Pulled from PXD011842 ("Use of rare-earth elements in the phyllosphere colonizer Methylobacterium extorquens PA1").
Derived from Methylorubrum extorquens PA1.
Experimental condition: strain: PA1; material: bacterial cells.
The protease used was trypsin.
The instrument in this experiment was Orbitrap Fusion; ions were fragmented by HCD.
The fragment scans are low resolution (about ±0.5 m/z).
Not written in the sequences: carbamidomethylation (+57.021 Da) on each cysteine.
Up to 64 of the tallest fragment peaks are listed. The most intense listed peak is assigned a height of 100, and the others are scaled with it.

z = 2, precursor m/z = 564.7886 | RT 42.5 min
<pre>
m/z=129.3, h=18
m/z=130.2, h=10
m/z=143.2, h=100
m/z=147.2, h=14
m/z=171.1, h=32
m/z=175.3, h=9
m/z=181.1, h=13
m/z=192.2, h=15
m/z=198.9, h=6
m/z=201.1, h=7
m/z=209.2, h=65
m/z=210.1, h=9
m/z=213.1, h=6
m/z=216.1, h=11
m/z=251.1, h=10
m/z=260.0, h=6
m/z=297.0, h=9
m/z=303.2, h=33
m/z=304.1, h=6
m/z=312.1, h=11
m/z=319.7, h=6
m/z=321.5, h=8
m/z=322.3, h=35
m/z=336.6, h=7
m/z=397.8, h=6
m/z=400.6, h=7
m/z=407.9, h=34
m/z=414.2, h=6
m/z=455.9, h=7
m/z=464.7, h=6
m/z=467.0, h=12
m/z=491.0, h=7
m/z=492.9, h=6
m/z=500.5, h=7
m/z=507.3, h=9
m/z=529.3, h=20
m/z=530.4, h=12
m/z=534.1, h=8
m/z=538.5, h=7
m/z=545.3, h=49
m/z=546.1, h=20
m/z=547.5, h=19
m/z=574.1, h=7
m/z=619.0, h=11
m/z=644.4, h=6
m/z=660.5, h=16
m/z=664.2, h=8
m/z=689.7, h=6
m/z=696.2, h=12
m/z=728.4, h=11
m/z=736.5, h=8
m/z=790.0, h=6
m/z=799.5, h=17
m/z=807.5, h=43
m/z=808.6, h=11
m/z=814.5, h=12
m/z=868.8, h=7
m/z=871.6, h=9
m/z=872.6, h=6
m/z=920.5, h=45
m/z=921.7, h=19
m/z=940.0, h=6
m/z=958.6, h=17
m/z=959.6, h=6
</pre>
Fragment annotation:
143.2,a2
545.3,y4
407.9,y7²⁺
171.1,b2
529.3,y10²⁺
546.1,y4 iso1
958.6,y9
147.2,y1
814.5,y7
871.6,y8
959.6,y9 iso1
872.6,y8 iso1
Proposed sequence: AVSGPTAPWDK
Conf.: 90%
Runners-up: AHLFDLEQR (confidence 5%)
More than one sequence is compatible with the scan.
PTMs: none | Monoisotopic mass: 1127.5611 Da | Backbone bonds with an ion: 6 of 10 | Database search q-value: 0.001